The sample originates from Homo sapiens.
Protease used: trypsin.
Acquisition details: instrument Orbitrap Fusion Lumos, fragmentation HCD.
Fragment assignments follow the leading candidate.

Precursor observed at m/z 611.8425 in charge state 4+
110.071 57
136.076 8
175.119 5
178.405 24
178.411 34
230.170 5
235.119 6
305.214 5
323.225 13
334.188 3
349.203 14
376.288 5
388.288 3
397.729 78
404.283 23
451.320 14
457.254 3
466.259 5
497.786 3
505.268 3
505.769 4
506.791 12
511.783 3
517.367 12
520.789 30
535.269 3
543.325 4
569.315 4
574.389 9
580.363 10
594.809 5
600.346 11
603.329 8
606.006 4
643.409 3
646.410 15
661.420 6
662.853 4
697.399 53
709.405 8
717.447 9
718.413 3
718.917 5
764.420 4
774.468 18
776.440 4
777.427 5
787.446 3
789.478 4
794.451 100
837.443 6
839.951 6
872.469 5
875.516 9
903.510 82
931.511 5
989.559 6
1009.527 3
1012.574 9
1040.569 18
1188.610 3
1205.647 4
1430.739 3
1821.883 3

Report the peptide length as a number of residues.
16 amino acid residues.

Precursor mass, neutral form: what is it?
2443.341 Da. Working: subtract the proton mass 1.00728 from the m/z, then multiply by 4.

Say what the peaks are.
y1 +K(tmtpro) at 451.320, y2 +E at 580.363, y3 +E at 709.405, y4 +Y at 872.469, y5 +H at 1009.527, y5^2 at 505.268, y7 +PV at 1205.647, y7^2 at 603.329, b1 +(tmtpro)-V at 404.283, b2 +L at 517.367, b3 +G at 574.389, b4 +S at 661.420, b5 +Q at 789.478, b7 +EA at 989.559, b11^2 at 718.413, y7-NH3^2 at 594.809, y8-H2O^2 at 662.853, b4-H2O at 643.409, a1 at 376.288, int(HPV) at 334.188, H immonium at 110.071, Y immonium at 136.076, intact tag at 305.214, y5^2+i at 505.769, b11^2+i at 718.917

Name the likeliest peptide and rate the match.
(tmtpro)-VLGSQEALHPVHYEEK(tmtpro) - secure, 99%

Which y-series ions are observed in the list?
y1, y2, y3, y4, y5 and y7.